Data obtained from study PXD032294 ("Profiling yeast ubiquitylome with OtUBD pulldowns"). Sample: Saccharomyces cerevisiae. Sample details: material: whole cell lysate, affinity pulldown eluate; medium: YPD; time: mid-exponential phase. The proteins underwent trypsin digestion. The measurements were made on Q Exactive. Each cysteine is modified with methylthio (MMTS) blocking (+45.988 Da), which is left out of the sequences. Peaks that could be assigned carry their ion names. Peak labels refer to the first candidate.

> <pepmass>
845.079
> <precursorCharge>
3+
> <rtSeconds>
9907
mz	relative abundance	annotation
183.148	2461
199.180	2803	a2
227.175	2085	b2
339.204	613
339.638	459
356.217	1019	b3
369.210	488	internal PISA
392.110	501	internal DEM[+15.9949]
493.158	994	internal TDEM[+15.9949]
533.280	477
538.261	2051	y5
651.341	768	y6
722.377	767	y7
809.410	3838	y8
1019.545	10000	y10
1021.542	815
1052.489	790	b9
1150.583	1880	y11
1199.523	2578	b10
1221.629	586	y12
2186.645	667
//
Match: LIEFGFTDEM[+15.9949]IAMPISALSGGW[+3.9949]K
Confidence in the match: 0.85
Also possible: anything else (0.15)
Modifications: oxidation on M10 and oxidation to kynurenine on W22
Organism: Saccharomyces cerevisiae
Precursor neutral mass: 2532.215 Da